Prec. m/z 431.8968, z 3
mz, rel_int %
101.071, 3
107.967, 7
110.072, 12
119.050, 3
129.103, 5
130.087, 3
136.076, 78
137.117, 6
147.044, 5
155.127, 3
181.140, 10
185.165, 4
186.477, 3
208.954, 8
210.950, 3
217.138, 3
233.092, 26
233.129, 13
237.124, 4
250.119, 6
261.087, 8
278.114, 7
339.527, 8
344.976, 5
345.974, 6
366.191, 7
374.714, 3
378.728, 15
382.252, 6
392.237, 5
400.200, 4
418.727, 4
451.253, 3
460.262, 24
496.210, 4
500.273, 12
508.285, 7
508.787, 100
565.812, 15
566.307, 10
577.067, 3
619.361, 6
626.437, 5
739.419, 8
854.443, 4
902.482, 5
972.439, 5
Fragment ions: immonium Y (136.08); y1 (181.14); a2 (250.12); b2-NH3 (261.09); b2 (278.11); y8³⁺ (339.53); y6²⁺ (378.73); y3 (392.24); y7-H2O²⁺ (451.25); y7²⁺ (460.26); y8-NH3²⁺ (500.27); y8²⁺ (508.79); y9²⁺ (565.81); y6-NH3 (739.42); y7-NH3 (902.48)
ID: YNPYTTR(+6.02)PNR(+6.02) (very high, 99%)
Formula: C44[13C]12H84N18O17
Calculated mass: 1292.6664 Da
Precursor error: +1.6 ppm
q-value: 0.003
Protein: Nuclear RNA export factor 1 (NXF1, Q9UBU9)
Position in protein: 72-81
Organism: Homo sapiens

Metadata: The origin of the sample is Homo sapiens. Sample conditions: strain: SNU-1; material: cells; health: stomach cancer; fraction: fraction 7. enzyme=trypsin. Acquired on Q Exactive with HCD.